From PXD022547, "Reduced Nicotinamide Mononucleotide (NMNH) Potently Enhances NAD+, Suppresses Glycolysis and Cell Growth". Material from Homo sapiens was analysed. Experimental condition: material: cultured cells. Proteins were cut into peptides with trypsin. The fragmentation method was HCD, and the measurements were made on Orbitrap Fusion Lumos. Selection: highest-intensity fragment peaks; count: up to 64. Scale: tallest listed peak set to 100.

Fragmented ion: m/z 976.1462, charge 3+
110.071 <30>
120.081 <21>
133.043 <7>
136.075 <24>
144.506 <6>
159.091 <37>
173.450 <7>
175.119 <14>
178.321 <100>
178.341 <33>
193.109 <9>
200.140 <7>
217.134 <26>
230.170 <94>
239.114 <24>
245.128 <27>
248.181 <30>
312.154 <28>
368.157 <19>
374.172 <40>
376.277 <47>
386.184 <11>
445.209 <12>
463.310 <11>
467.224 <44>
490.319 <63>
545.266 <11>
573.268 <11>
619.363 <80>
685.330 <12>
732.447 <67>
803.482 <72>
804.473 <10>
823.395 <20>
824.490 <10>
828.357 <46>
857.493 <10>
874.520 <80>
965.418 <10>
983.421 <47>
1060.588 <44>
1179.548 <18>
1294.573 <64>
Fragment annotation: 230.170 -> whole tag; 619.363 -> y3+; 874.520 -> y6+; 803.482 -> y5+; 732.447 -> y4+; 1294.573 -> b12+; 490.319 -> y2+; 376.277 -> y1+; 983.421 -> b9+; 467.224 -> b4+; 374.172 -> internal-PFE; 159.091 -> imm(W); 110.071 -> imm(H); 312.154 -> internal-PVD; 245.128 -> internal-PF; 217.134 -> internal-PF-CO; 239.114 -> b2+; 120.081 -> imm(F); 823.395 -> b8+; 368.157 -> b3+; 1179.548 -> b11+; 445.209 -> internal-PFEA; 386.184 -> internal-AQW; 573.268 -> internal-PFEAQ; 965.418 -> b9-H2O+; 857.493 -> y6-NH3+; 133.043 -> imm(C(cam))
Sequences that fit:
  HTEVPTGTC(+57.02)PVDPFEAQWAALENK(+229.16) (0.99)
Elemental formula: C127[13C]4H197N32[15N]O41S
Precursor mass error: -0.1 ppm
Matched intensity: 73%
Protein's organism: Homo sapiens
Precursor neutral mass: 2925.417 Da
Residues the ladder does not order: H1-T2, P5-T8, P10-V11, P13-W18